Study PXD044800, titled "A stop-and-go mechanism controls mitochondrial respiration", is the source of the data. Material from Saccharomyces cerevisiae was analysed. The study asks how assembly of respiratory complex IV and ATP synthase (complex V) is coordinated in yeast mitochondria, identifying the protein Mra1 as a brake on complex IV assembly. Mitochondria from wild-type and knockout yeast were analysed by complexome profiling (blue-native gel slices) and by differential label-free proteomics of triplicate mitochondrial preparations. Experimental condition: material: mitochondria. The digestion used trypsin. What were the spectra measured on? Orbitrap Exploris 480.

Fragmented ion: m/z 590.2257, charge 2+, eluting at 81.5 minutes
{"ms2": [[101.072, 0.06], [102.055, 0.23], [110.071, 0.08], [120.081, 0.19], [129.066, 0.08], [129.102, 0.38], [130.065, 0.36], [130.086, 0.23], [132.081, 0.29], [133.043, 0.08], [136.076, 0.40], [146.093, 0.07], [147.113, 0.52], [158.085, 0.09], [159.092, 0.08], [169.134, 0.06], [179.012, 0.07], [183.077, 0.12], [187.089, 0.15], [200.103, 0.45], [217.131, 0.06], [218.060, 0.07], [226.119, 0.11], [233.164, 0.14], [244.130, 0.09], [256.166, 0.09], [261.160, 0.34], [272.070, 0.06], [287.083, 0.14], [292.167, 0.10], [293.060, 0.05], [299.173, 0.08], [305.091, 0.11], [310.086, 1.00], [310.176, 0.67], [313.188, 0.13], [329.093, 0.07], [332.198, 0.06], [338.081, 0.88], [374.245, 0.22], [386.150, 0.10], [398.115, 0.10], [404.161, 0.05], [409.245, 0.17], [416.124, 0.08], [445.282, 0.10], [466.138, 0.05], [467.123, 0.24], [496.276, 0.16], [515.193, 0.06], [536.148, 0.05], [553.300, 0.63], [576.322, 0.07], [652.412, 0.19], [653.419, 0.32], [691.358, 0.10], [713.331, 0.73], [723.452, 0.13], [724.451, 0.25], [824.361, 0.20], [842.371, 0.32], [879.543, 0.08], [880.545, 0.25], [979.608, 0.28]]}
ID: C[+47.9847]WEC[+57.0215]GSVYK
Confidence in the match: probable
Other possibilities: none
Modifications: trioxidation on C1 and carbamidomethylation on C4; Elemental formula: C49H70N12O18S2; Calculated mass: 1178.4372 Da; Precursor error: -0.3 ppm; Matched intensity: 58%; Backbone bonds with an ion: 7 of 8; From protein: Cytochrome c oxidase subunit 4, mitochondrial (COX4, P04037); Precursor neutral mass: 1178.437 Da
Fragment assignments: Imm-E (102.055), y1-18 (129.102), y1-17 (130.086), Imm-C(cam) (133.043), Imm-Y (136.076), y1 (147.113), Imm-W (159.092), C[+57.0215]G internal (218.060), GSV-18 internal (226.119), GSV internal (244.130), C[+57.0215]GS-18 internal (287.083), y2-18 (292.167), C[+57.0215]GS internal (305.091), a2 (310.086), y2 (310.176), b2 (338.081), C[+57.0215]GSV internal (404.161), y3 (409.245), b3 (467.123), y4 (496.276), y5 (553.300), y6 (713.331), y7-18 (824.361), y7 (842.371)